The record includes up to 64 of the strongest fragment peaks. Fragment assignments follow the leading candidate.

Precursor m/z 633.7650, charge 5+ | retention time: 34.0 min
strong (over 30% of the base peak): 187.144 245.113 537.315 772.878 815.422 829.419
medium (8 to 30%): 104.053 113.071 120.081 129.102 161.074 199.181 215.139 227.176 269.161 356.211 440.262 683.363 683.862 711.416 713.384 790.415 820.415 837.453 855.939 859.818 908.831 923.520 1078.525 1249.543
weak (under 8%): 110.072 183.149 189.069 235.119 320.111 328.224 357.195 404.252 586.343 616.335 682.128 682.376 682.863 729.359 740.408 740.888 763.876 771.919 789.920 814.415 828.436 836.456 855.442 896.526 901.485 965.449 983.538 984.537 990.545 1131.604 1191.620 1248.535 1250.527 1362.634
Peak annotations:
404.25,y4
616.34,y6 +PD
713.38,y7 +P
357.20,y7 2+
923.52,y9 +PL
908.83,y26 3+
227.18,b2 +II
328.22,b3 +T
129.10,y1-H2O
199.18,a2
104.05,imm. M
120.08,imm. F
Call: IITLFGGLDQKGMPTNKLVSKPLPPDLGSK - 90%
Elemental formula: C144H242N36O41S
Bond coverage: 7 of 29
Taxon: Akkermansia muciniphila
Measured neutral mass: 3163.789 Da
Order taken from the database: F5-K21, P22-L23, P25-D26, L27-K30
Probably mixed in: GMMVNPHFFGEIPPAPR, charge 3, m/z 632.98; its peaks: b2 189.07, b3 320.11, y4 440.26, y5 537.32, y9 983.54

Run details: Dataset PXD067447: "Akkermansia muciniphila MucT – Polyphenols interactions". Biological source: Akkermansia muciniphila ATCC BAA-835. Conditions of this sample: strain: MucT (ATCC BAA-835); material: cells; medium: basal medium; treatment: vehicle control; time: 21 h. Peptides were generated by digestion with trypsin. Tandem mass spectra were obtained on Orbitrap Exploris 480 by means of HCD fragmentation.